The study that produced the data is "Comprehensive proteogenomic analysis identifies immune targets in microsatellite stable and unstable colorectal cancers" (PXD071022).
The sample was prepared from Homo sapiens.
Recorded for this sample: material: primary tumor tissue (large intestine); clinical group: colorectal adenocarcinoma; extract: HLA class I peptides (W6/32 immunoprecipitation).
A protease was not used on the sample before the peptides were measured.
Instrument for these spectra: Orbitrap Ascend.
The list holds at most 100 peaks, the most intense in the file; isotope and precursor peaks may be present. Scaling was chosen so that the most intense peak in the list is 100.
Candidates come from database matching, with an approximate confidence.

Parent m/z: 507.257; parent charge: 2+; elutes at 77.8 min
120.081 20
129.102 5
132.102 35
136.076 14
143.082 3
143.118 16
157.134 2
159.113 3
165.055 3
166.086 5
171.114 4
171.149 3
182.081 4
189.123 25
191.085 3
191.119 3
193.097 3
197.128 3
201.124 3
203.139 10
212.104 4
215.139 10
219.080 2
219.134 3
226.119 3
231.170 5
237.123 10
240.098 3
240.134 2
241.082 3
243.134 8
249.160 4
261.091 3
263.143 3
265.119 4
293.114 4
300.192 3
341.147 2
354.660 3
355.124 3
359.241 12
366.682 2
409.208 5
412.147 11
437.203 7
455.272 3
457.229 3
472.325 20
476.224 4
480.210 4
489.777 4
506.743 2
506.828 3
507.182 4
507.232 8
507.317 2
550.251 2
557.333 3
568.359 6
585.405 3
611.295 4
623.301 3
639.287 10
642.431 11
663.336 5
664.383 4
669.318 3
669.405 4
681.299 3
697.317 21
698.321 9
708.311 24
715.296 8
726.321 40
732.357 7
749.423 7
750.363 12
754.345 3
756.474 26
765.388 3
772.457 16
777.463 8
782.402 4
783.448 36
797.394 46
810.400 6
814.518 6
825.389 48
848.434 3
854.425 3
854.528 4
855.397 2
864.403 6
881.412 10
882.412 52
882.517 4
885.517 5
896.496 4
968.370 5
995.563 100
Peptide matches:
1. RDFGYSVGL, 98%
PTMs: none | Protein: Ankyrin repeat and LEM domain-containing protein 2 (ANKLE2, Q86XL3) | Taxon: Homo sapiens | Order taken from the database: R1-G4
Ions assigned: [(120.081, "imm F"), (132.102, "y1"), (136.076, "imm Y"), (171.114, "y2-H2O"), (189.123, "y2"), (354.660, "b6-H2O++"), (476.224, "b4"), (611.295, "a5"), (639.287, "b5"), (698.321, "a6"), (708.311, "b6-H2O"), (726.321, "b6"), (797.394, "a7"), (825.389, "b7"), (864.403, "b8-H2O"), (882.412, "b8")]